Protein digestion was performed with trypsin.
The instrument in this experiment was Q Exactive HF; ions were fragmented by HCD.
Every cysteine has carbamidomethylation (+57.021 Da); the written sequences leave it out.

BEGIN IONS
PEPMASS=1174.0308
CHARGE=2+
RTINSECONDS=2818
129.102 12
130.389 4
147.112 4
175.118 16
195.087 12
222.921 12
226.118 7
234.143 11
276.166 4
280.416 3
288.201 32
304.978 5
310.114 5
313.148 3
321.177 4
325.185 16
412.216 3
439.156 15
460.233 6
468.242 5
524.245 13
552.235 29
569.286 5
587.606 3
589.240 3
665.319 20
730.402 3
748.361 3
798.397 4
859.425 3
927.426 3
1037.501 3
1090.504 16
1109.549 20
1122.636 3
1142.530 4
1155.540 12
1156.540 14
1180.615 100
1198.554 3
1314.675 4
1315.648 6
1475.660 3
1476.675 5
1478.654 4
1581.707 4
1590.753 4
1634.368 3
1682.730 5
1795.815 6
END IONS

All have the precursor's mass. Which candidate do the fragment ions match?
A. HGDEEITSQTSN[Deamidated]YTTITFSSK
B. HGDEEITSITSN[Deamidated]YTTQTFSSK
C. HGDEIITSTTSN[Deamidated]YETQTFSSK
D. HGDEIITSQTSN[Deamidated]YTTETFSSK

C, which is HGDEIITSTTSN[Deamidated]YETQTFSSK. Ion types: b and y; matched: 8 for A, 9 for B, 17 for C and 13 for D.

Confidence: 0.98
Fragment ions: 147.112 y1, 234.143 y2, 321.177 y3, 468.242 y4, 569.286 y5, 798.397 y7, 927.426 y8, 1090.504 y9, 1581.707 y14, 1682.730 y15, 1795.815 y16, 195.087 b2, 310.114 b3, 439.156 b4, 552.235 b5, 665.319 b6, 1142.530 b11, 129.102 y1-H2O, 748.361 b7-H2O, 1037.501 b10-H2O, 524.245 a5